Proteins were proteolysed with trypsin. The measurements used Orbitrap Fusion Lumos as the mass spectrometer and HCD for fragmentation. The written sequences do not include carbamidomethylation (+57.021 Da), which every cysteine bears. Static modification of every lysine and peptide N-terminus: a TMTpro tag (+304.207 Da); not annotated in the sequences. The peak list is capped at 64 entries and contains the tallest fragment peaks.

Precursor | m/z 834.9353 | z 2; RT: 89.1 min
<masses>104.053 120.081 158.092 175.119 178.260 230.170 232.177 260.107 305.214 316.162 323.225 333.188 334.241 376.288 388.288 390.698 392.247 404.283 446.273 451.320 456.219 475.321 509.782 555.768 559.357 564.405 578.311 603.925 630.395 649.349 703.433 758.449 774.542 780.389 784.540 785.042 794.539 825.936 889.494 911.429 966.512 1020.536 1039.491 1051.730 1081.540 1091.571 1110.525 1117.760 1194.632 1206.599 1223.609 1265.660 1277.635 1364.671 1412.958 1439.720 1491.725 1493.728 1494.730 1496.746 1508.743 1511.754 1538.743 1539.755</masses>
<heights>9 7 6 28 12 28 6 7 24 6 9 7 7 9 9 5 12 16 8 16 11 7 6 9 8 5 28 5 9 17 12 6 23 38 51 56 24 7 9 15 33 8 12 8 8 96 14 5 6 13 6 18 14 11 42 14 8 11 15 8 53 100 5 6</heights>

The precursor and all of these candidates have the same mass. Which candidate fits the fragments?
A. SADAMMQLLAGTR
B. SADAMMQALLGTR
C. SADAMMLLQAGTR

(B)

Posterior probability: 90%
Peaks accounted for: {"104.053": "M immonium", "158.092": "y1-NH3", "175.119": "y1", "305.214": "intact tag", "316.162": "y3-NH3", "333.188": "y3", "392.247": "b1", "446.273": "y4", "559.357": "y5", "578.311": "b3", "630.395": "y6", "649.349": "b4", "758.449": "y7", "780.389": "b5", "825.936": "prec-H2O++", "889.494": "y8", "911.429": "b6", "1020.536": "y9", "1039.491": "b7", "1091.571": "y10", "1110.525": "b8", "1206.599": "y11", "1223.609": "b9", "1277.635": "y12"}